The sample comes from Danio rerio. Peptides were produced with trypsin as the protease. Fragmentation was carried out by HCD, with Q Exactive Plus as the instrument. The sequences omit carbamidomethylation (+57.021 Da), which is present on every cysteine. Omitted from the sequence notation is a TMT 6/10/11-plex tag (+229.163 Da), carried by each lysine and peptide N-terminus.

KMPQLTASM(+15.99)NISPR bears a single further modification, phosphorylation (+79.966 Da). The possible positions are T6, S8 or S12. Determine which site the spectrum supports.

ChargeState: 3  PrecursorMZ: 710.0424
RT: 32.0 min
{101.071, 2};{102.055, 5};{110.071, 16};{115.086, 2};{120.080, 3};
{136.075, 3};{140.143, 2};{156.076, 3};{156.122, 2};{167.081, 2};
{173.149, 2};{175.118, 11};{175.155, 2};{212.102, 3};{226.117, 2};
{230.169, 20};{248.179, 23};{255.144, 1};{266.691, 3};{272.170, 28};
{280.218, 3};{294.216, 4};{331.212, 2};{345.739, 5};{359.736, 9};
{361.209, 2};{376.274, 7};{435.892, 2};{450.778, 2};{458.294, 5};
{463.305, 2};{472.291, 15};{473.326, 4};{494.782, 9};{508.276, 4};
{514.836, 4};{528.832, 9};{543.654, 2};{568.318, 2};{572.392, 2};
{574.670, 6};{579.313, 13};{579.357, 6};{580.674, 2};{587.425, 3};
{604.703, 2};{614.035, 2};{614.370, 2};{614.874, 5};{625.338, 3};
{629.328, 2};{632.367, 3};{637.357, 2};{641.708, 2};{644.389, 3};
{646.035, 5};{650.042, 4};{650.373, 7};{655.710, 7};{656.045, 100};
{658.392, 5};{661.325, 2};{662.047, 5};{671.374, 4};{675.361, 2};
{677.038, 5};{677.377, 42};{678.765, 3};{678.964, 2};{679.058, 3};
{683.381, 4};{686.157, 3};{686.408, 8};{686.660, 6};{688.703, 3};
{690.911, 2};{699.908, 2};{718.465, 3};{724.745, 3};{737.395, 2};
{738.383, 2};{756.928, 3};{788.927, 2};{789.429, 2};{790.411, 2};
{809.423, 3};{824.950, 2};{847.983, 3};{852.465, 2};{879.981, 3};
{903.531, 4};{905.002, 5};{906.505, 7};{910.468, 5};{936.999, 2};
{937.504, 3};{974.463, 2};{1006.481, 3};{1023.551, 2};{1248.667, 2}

The site is S12: KMPQLTASM(+15.99)NIS(+79.97)PR. Looking at b8^2 at 658.392 and b10^2 at 788.927, the match is with S12, not with S8. Modification at S12 explains b6^2 at 579.357, b7^2 at 614.874 and b8^2 at 658.392; modification at T6 does not.

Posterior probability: 0.99
Ions assigned:
* 101.07 = immonium Q
* 175.12 = y1
* 230.17 = intact tag
* 255.14 = y2-17
* 272.17 = y2
* 294.22 = b1^2
* 359.74 = b2^2
* 472.29 = b4^2
* 528.83 = b5^2
* 568.32 = y5-98
* 579.36 = b6^2
* 587.43 = b1
* 614.87 = b7^2
* 658.39 = b8^2
* 677.38 = p-98^3
* 688.70 = p-64^3
* 718.47 = b2
* 788.93 = b10^2
* 789.43 = b10^2 iso1
* 879.98 = b12-98^2
* 974.46 = y9-98